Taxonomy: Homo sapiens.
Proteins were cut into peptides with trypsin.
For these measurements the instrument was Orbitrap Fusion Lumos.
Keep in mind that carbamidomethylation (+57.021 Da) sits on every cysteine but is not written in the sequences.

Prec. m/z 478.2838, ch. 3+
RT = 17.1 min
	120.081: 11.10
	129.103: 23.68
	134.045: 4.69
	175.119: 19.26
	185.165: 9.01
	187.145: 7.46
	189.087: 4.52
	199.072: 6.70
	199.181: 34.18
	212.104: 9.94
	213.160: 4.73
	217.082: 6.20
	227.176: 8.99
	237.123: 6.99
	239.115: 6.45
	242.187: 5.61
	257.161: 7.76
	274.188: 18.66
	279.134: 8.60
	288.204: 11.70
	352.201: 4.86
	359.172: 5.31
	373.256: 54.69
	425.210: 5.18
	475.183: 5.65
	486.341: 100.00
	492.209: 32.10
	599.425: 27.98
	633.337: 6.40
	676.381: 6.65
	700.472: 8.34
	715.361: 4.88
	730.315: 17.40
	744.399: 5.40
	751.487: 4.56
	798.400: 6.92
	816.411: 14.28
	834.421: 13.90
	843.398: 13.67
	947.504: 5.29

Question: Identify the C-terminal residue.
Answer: Arginine [R].

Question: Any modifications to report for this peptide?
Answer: No modification to report.

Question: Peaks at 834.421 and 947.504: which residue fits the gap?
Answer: The peaks are 113.083 apart, matching leucine or isoleucine (L/I) with residue mass 113.084.

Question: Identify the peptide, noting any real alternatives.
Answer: LKTSESSTILVVR - 0.98

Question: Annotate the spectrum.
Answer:
y1	175.119
internal LV-28	185.165
internal TS	189.087
internal SE-18	199.072
internal IL-28	199.181
internal LV	213.160
internal SE	217.082
internal IL	227.176
b2	242.187
y2-17	257.161
y2	274.188
y3	373.256
y4	486.341
y5	599.425
y6	700.472
b7-18	715.361
b8-18	816.411
b8	834.421
b9	947.504

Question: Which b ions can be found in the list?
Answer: b2, b8 and b9.

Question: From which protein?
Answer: Sperm protein associated with the nucleus on the X chromosome C (SPANXC, Q9NY87), residues 42 to 54 (shared; other genes: 1).

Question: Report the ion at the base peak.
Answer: m/z 486.341: y4, the last 4 residues (LVVR), charge 1+.

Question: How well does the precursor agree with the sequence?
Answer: We calculate m/z 478.2838, so the error is -0.1 ppm.